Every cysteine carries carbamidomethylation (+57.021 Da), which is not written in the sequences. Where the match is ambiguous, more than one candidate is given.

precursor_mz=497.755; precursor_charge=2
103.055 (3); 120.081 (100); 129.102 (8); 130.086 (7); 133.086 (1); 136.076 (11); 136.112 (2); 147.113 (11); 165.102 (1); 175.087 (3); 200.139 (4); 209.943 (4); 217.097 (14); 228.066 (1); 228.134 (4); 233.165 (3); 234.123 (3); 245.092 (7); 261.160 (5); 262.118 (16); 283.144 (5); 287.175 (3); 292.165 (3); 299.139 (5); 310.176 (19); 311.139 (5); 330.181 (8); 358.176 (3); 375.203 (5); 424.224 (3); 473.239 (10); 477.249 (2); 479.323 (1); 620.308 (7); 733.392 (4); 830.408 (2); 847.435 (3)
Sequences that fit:
#1 FNIFYYK - 99%
PTMs: none
Monoisotopic mass: 993.4960 Da
Intensity explained: 84%
Bonds covered: 6 of 6
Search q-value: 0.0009
Measured neutral mass: 993.495 Da
Annotation:
mz,ion
120.081,imm. F
129.102,y1-H2O
130.086,y1-NH3
136.076,imm. Y
147.113,y1
200.139,int NI-CO
228.134,int NI
233.165,int IF-CO
234.123,a2
245.092,b2-NH3
261.160,int IF
262.118,b2
283.144,int FY-CO
292.165,y2-H2O
310.176,y2
311.139,int FY
358.176,b3-NH3
375.203,b3
424.224,y6 2+
473.239,y3
620.308,y4
733.392,y5
830.408,y6-NH3
847.435,y6

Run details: Taxonomy: Macrostomum lignano. Peptides were produced with trypsin as the protease. Data were collected with HCD fragmentation on Q Exactive.